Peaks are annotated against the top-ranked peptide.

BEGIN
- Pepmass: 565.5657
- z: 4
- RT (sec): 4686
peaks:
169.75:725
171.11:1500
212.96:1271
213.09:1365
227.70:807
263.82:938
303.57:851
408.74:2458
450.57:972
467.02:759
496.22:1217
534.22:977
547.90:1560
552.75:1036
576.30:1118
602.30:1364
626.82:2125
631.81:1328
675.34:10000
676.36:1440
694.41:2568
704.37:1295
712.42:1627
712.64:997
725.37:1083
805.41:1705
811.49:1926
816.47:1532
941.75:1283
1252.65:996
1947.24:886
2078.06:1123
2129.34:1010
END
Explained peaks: 816.47 (y6); 408.74 (y6²⁺); 576.30 (y9²⁺); 626.82 (y10²⁺); 675.34 (y11²⁺); 450.57 (y11³⁺); 712.42 (b7); 811.49 (b8); 694.41 (b7-H2O); 534.22 (int PTGYD)
Sequences that fit:
#1 LPTITSVVVPTGYDWRDIVK	good
PTMs: none
Calculated mass: 2258.2311 Da
Error: +1.2 ppm
Intensity explained: 49%
Bonds covered: 6 of 19
From protein: Alanine--glyoxylate aminotransferase (AGXT, A7MBF1)
Position in protein: 340-359
Protein's organism: Bos taurus
Observed mass: 2258.234 Da
Order not fixed by the main ion series: L1-V7, G12-D14, W15-K20

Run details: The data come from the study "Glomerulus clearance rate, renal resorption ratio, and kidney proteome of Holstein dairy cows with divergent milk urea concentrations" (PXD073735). The specimen is from Bos taurus. Experimental condition: strain: German Holstein; material: kidney cortex and medulla; medium: total mixed ration, 15% crude protein. Digestion of the proteins employed trypsin. MS used: Q Exactive HF.